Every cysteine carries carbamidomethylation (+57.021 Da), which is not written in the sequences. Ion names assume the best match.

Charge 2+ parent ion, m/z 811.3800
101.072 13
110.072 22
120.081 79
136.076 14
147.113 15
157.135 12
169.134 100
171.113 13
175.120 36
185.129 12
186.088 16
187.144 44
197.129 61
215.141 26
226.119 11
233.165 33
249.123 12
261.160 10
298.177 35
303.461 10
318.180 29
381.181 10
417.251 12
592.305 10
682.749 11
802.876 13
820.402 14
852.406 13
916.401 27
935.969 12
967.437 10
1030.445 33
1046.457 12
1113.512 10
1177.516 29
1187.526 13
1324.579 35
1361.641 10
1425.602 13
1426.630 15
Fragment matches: 120.081 = immonium F; 136.076 = immonium Y; 147.113 = y1; 169.134 = a2; 197.129 = b2; 249.123 = internal TF; 298.177 = b3; 381.181 = y3; 592.305 = b5; 802.876 = parent-NH3^2; 852.406 = y8-CH4SO; 916.401 = y8; 1030.445 = y9; 1113.512 = y10-CH4SO; 1177.516 = y10; 1324.579 = y11; 1361.641 = y12-CH4SO
Best candidate: PVTFFNGYSDLM[Oxidation]SK
P(correct): 0.99
Molecular formula: C74H108N16O23S
Calculated monoisotopic mass: 1620.7494 Da
Error: -2.4 ppm
Protein's organism: Homo sapiens
Order not fixed by the main ion series: P1-V2, G7-L11, M12-S13

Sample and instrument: Sample organism: Homo sapiens. Recorded for this sample: method: Q Exactive, LC-MS/MS. Digestion enzyme: trypsin. Which fragmentation method? HCD.